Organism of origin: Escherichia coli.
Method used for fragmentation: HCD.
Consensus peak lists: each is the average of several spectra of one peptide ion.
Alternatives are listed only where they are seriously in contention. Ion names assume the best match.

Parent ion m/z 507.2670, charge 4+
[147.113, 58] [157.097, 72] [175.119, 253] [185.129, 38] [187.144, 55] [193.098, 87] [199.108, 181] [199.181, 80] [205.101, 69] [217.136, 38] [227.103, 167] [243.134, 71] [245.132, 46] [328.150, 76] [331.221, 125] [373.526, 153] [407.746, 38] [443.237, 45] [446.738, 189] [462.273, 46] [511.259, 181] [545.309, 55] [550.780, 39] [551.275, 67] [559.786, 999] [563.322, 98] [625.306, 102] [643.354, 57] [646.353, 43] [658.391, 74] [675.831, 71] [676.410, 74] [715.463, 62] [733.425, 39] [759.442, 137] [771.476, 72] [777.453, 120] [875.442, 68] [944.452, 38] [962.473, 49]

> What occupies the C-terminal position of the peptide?
R = arginine.

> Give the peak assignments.
175.119: y1+
331.221: y2+
446.738: y7++
511.259: y8++
559.786: y9++
373.526: y9+++
625.306: y10++
675.831: y11++
462.273: b4+
563.322: b5+
676.410: b6+
777.453: b7+
443.237: y3-NH3+
643.354: y5-NH3+
875.442: y7-NH3+
550.780: y9-H2O++
551.275: y9-NH3++
545.309: b5-H2O+
658.391: b6-H2O+
759.442: b7-H2O+
193.098: a2+
199.108: int PE-CO
227.103: int PE
243.134: int IE
328.150: int PET

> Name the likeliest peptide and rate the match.
GYKLTLTMPETMSIERR
Confidence: 0.99